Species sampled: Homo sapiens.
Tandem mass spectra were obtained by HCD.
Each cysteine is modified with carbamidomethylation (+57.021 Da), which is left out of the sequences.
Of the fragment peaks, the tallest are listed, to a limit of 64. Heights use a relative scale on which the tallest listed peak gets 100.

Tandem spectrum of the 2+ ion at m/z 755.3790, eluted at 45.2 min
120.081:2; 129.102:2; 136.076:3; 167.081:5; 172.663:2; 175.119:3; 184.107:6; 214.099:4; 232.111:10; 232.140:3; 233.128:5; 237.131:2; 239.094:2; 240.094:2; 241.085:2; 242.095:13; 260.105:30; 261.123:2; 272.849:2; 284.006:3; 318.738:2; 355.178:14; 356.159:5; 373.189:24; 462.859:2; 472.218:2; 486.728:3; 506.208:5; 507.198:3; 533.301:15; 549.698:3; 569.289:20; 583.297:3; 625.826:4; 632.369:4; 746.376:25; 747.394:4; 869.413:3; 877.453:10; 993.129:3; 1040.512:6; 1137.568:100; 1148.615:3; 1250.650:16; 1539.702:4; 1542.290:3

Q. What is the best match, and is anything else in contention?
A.
* QMLPYMNVGTLSR	0.99

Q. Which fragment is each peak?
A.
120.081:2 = ?; 129.102:2 = ?; 136.076:3 = immonium Y; 167.081:5 = ?; 172.663:2 = ?; 175.119:3 = y1; 184.107:6 = ?; 214.099:4 = ?; 232.111:10 = a2; 232.140:3 = ?; 233.128:5 = int PY-28; 237.131:2 = ?; 239.094:2 = ?; 240.094:2 = ?; 241.085:2 = ?; 242.095:13 = b2-18; 260.105:30 = b2; 261.123:2 = int PY; 272.849:2 = ?; 284.006:3 = ?; 318.738:2 = ?; 355.178:14 = b3-18; 356.159:5 = b3-17; 373.189:24 = b3; 462.859:2 = ?; 472.218:2 = ?; 486.728:3 = ?; 506.208:5 = int PYMN; 507.198:3 = ?; 533.301:15 = y5; 549.698:3 = ?; 569.289:20 = y10^2; 583.297:3 = ?; 625.826:4 = y11^2; 632.369:4 = y6; 746.376:25 = precursor-18^2; 747.394:4 = ?; 869.413:3 = ?; 877.453:10 = y8; 993.129:3 = ?; 1040.512:6 = y9; 1137.568:100 = y10; 1148.615:3 = ?; 1250.650:16 = y11; 1539.702:4 = ?; 1542.290:3 = ?

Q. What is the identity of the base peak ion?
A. What appears at m/z 1137.568 is y10, namely the last 10 residues (PYMNVGTLSR), charge 1+.